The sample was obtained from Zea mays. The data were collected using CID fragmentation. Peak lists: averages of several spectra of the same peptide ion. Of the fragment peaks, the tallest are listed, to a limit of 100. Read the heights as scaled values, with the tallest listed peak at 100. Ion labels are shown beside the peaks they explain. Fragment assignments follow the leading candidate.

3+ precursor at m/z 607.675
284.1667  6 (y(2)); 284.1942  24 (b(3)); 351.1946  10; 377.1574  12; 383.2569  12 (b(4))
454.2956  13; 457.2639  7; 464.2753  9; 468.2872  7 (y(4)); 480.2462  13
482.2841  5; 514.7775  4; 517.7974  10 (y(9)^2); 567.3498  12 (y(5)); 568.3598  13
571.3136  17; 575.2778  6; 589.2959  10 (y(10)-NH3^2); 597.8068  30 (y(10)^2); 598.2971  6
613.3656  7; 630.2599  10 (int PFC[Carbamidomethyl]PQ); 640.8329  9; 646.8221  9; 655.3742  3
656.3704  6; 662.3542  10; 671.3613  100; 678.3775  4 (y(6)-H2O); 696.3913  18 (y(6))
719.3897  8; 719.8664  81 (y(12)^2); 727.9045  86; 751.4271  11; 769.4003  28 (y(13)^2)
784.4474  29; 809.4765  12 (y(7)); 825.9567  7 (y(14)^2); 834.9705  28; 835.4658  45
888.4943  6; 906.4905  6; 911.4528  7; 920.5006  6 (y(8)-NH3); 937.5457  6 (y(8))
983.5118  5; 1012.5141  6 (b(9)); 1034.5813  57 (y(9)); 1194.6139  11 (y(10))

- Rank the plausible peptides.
  #1 GLIVPFC[Carbamidomethyl]PQLEVLAHK | very high

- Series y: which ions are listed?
  y2, y4, y5, y6, y7, y8, y9, y10, y12, y13 and y14.